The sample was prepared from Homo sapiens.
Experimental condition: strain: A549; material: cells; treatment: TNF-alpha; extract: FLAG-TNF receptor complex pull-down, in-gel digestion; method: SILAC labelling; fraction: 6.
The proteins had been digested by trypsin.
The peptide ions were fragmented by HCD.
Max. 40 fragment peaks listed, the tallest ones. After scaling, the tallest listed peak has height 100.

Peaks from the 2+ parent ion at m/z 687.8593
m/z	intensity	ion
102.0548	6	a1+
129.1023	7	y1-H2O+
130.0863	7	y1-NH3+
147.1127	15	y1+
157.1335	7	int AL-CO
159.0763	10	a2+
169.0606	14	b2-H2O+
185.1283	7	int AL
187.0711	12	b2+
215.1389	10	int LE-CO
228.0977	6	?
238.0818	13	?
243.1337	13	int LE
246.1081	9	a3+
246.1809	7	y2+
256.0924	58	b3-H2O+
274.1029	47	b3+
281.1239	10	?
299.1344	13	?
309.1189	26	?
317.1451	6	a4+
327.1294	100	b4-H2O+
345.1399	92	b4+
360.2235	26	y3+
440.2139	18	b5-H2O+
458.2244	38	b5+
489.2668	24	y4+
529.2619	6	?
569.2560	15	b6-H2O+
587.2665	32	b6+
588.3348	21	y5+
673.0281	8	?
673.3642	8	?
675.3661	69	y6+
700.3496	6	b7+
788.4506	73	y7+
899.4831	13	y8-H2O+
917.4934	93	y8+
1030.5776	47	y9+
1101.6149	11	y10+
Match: (ac)-SGSALELSVENVK
Assignment confidence: 0.99
Elemental formula: C58H99N15O23; Theoretical neutral mass: 1373.7038 Da; Mass error: +0.2 ppm; Matched intensity: 91%; Backbone bonds with an ion: 11 of 12; Organism: Homo sapiens